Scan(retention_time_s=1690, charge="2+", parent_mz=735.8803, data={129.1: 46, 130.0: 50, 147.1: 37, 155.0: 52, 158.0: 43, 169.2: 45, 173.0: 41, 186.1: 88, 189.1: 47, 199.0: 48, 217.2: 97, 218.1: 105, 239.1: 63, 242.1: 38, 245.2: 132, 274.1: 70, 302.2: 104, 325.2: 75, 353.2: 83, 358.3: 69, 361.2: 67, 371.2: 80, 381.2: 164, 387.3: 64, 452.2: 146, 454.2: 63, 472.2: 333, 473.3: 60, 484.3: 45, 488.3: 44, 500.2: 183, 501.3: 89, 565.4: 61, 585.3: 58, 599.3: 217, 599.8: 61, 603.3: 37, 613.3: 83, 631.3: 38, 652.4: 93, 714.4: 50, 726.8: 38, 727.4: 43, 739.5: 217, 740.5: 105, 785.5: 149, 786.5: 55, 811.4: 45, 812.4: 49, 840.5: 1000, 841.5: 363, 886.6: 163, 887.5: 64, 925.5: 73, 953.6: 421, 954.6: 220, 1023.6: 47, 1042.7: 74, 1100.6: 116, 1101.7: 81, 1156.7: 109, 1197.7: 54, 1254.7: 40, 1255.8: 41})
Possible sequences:
#1 ESGPFITSSIAYAK (0.99)
Modifications: none; Elemental formula: C67H103N15O22; Monoisotopic mass: 1469.7402 Da; Precursor error: +4.0 ppm; Bonds covered: 12 of 13; Protein's organism: Nitrosopumilus maritimus; Observed mass: 1469.746 Da
Labelled peaks: 147.1 y1 | 218.1 y2 | 381.2 y3 | 452.2 y4 | 565.4 y5 | 652.4 y6 | 739.5 y7 | 840.5 y8 | 953.6 y9 | 1100.6 y10 | 1197.7 y11 | 599.3 y11(2+) | 1254.7 y12 | 217.2 b2 | 274.1 b3 | 371.2 b4 | 631.3 b6 | 129.1 y1-H2O | 199.0 b2-H2O | 353.2 b4-H2O | 500.2 b5-H2O | 613.3 b6-H2O | 714.4 b7-H2O | 189.1 a2 | 603.3 a6 | 740.5 y7 M+1 | 841.5 y8 M+1 | 954.6 y9 M+1 | 1101.7 y10 M+1

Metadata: The sample comes from Nitrosopumilus maritimus SCM1. Experimental condition: strain: SCM1; material: whole cells; medium: trace metal clean medium with 1 mM ammonia. Cleavage enzyme: trypsin. Instrument for these spectra: Orbitrap Fusion. Fragment m/z values are accurate only to about 0.5.